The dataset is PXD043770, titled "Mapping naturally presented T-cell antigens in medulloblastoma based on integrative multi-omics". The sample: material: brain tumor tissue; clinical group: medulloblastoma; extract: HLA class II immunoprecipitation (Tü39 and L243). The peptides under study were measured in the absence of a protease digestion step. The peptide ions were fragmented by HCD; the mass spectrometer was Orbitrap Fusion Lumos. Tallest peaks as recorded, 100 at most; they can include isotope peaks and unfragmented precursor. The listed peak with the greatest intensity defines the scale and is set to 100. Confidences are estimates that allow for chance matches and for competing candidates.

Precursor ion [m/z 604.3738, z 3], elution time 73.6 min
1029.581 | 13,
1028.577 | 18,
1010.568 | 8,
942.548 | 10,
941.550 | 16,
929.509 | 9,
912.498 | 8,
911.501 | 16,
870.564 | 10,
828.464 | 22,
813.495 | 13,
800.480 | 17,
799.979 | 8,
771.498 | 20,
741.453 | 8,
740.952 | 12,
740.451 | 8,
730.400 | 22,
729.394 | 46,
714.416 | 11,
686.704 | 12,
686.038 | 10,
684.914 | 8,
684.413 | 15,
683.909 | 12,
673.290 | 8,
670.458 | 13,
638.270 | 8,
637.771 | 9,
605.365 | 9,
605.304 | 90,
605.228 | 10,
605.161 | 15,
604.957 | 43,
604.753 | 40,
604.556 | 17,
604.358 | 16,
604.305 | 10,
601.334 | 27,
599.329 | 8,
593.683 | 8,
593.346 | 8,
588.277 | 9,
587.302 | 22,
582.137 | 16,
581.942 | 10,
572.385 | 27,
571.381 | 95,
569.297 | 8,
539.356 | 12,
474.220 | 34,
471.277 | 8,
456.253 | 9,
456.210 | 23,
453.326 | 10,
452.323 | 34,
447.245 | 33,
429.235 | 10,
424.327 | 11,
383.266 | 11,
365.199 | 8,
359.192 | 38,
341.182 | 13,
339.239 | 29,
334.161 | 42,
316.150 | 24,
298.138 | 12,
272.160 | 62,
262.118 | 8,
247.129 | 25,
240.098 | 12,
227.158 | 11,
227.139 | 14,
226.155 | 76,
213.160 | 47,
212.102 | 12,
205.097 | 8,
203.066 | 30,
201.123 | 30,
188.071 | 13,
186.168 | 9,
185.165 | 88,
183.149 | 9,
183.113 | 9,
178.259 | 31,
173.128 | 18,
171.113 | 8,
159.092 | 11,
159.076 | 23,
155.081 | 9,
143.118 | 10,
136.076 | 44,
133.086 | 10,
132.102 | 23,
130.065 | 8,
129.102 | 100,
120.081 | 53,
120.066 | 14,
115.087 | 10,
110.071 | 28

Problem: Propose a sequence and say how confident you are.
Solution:
* VLPKFEVQVTVPKIIT (99%)

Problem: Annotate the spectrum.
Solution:
mz,ion
120.066,y1
120.081,imm(F)
185.165,a2
186.168,a2 isotope
213.160,b2
339.239,int LPK
452.323,int PKII
453.326,int PKII isotope
471.277,b8++
571.381,y5
572.385,y5 isotope
601.334,int PKFEV
714.416,b6
729.394,int PKFEVQ
730.400,int PKFEVQ isotope
771.498,y7
799.979,y14++
813.495,b7
870.564,y8
941.550,b8
942.548,b8 isotope

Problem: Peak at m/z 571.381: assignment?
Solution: Identity of m/z 571.381: y5 - the last 5 residues (PKIIT), charge 1+.

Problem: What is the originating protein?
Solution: Alpha-2-macroglobulin (A2M, P01023), residues 225 to 240.

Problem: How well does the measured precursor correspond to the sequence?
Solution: Against the calculated m/z of 604.3729, the error is +1.5 ppm.